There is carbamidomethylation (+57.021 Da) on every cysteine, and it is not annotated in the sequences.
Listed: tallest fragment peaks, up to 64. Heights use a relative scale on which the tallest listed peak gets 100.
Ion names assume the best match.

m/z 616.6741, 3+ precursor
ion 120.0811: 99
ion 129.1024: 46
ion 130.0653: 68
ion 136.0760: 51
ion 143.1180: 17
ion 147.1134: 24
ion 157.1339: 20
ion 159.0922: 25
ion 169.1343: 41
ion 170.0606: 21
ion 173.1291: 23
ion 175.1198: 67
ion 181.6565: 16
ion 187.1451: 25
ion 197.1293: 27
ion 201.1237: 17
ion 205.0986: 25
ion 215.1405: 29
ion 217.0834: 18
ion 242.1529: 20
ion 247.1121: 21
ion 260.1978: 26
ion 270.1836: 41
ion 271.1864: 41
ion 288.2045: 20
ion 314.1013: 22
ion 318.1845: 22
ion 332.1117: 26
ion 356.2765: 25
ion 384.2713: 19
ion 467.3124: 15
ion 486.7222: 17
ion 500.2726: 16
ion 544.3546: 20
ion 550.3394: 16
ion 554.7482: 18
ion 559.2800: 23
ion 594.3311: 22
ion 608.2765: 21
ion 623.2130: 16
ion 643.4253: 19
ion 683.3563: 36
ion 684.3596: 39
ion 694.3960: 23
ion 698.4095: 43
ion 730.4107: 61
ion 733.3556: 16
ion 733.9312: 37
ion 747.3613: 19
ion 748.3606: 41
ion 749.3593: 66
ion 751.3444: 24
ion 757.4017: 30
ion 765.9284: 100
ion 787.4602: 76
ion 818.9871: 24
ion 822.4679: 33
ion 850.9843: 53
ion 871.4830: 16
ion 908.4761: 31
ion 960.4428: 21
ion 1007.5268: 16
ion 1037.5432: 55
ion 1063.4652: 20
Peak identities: 147.1134 [y1 +K] | 260.1978 [y2 +L] | 544.3546 [y6] | 643.4253 [y7 +V] | 730.4107 [y14^2+] | 765.9284 [y15^2+ +A] | 822.4679 [y16^2+ +L] | 850.9843 [y17^2+ +G] | 205.0986 [b2 +FG] | 318.1845 [b3 +L] | 129.1024 [y1-H2O] | 698.4095 [y14-CH4SO^2+] | 733.9312 [y15-CH4SO^2+] | 757.4017 [y15-NH3^2+] | 818.9871 [y17-CH4SO^2+] | 242.1529 [internal-GLA] | 120.0811 [immonium F]
Top candidate: FGLAGERLDM(+15.99)VVGGAVLK
Probability: 90%
Modified residues: oxidation on M10 | Chemical formula: C82H138N22O24S | Explained intensity: 34% | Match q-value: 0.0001 | Precursor neutral mass: 1847.000 Da

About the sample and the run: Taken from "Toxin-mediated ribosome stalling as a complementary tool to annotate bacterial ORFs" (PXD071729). The biological material was derived from Mycobacterium tuberculosis H37Rv. Digestion of the proteins employed trypsin. Recorded on Orbitrap Eclipse.